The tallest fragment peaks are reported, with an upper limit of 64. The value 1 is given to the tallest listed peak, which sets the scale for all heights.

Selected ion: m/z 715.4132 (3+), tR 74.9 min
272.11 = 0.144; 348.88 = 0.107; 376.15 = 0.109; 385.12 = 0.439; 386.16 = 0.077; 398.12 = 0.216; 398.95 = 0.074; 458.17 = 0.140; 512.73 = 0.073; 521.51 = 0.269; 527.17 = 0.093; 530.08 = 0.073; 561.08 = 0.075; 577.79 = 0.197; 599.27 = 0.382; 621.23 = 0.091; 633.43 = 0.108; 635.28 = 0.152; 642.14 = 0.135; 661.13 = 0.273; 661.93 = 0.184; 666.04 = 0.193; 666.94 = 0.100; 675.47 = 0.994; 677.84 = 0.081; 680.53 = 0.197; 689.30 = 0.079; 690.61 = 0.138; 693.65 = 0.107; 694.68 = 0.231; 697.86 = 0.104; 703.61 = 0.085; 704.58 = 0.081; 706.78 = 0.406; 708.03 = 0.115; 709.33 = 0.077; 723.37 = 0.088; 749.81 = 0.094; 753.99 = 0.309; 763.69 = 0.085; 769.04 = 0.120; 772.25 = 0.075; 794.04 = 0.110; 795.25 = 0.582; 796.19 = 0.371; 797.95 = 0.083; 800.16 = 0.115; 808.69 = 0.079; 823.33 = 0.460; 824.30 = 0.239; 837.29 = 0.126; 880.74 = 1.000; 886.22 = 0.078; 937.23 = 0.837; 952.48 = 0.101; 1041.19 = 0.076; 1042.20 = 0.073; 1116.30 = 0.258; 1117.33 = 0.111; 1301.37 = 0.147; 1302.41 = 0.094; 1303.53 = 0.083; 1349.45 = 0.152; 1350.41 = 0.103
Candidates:
1) [+229.1629]-QLQPVPATQEPDIILPR [high]
Mods: a TMT 6/10/11-plex tag on the N-terminus
Formula: C94[13C]4H163N24[15N]O28
Monoisotopic mass: 2143.2204 Da
Error: -1.2 ppm
Explained intensity: 50%
Backbone bonds with an ion: 7 of 16
From protein: Delta and Notch-like epidermal growth factor-related receptor (Dner, Q8JZM4)
Location: 152-168
Protein's organism: Mus musculus
Measured neutral mass: 2143.218 Da
Stretches of unproven order: Q1-L2, P4-V5, P6-Q9, P11-I14, P16-R17
Assigned peaks:
* 272.11 = y2 +PR
* 385.12 = y3 +L
* 823.33 = y7
* 952.48 = y8 +E
* 1349.45 = y12
* 675.47 = y12(2+)
* 837.29 = y15(2+) +QPV
* 599.27 = b3 +[+229.1629]-QLQ
* 795.25 = b5 +PV
* 661.13 = b10(2+)
* 880.74 = b14(2+)
* 937.23 = b15(2+) +L
* 386.16 = y3 M+1
* 796.19 = b5 M+1
* 824.30 = y7 M+1
* 1350.41 = y12 M+1

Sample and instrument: Taxonomy: Mus musculus. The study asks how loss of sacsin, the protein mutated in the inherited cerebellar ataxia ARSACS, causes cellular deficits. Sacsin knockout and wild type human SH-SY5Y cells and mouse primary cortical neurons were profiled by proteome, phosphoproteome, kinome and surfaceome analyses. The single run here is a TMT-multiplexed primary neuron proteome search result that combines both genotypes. The protein sample was treated with trypsin for digestion. Tandem mass spectra were obtained by CID. MS2 resolution: low (0.5 m/z tolerance).